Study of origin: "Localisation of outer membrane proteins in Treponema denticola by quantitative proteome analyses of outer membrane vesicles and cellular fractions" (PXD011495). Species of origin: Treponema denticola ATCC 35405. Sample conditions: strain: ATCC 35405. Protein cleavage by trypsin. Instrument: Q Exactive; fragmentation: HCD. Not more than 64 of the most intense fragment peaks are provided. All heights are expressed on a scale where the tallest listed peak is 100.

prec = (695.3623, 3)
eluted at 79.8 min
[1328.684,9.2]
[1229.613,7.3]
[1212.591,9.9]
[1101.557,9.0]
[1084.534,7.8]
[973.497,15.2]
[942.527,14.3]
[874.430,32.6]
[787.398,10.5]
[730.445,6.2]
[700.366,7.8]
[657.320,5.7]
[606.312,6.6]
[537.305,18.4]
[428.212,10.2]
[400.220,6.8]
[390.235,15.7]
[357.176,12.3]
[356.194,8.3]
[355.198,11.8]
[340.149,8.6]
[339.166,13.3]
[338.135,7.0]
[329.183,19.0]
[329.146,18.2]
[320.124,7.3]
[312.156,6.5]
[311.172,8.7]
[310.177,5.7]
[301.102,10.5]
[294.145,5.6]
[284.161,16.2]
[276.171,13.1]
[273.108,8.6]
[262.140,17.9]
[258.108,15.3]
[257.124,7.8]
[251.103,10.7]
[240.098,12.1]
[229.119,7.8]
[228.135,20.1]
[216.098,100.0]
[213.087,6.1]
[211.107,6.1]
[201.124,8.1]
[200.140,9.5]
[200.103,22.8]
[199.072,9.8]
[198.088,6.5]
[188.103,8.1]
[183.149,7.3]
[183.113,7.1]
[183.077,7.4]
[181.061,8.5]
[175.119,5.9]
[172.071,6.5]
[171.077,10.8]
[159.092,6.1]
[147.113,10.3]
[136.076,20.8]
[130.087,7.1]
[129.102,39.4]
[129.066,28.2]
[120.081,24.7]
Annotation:
ion	m/z
y1	147.11
y2	262.14
y3	390.24
y4	537.31
y5	700.37
y6	787.40
y7	874.43
y8	973.50
y9	1101.56
y10	1229.61
y11	1328.68
b2	216.10
b3	329.18
b4	400.22
b6	657.32
y1-H2O	129.10
y1-NH3	130.09
y9-NH3	1084.53
y10-NH3	1212.59
y10-H2O²⁺	606.31
b2-H2O	198.09
b2-NH3	199.07
b3-H2O	311.17
b3-NH3	312.16
a2	188.10
AQ internal	200.10
NL-CO internal	200.14
EV-CO internal	201.12
EV-H2O internal	211.11
NL internal	228.14
EV internal	229.12
QE-H2O internal	240.10
SY internal	251.10
QQ internal	257.12
QE internal	258.11
FK internal	276.17
SSY-H2O internal	320.12
AQE internal	329.15
SSY internal	338.14
QEV-H2O internal	339.17
VQQ internal	356.19
QEV internal	357.18
AQEV internal	428.21
F immonium	120.08
Y immonium	136.08
Sequence: TNLAQEVVQQVSSYFKDK, very high
PTMs: none
Elemental formula: C92H146N24O31
Theoretical neutral mass: 2083.0586 Da
Explained intensity: 78%
Bond coverage: 15 of 17
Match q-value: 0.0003
Species: Treponema denticola
Observed mass: 2083.065 Da
Order not shown by the fragments: T1-N2, Q5-E6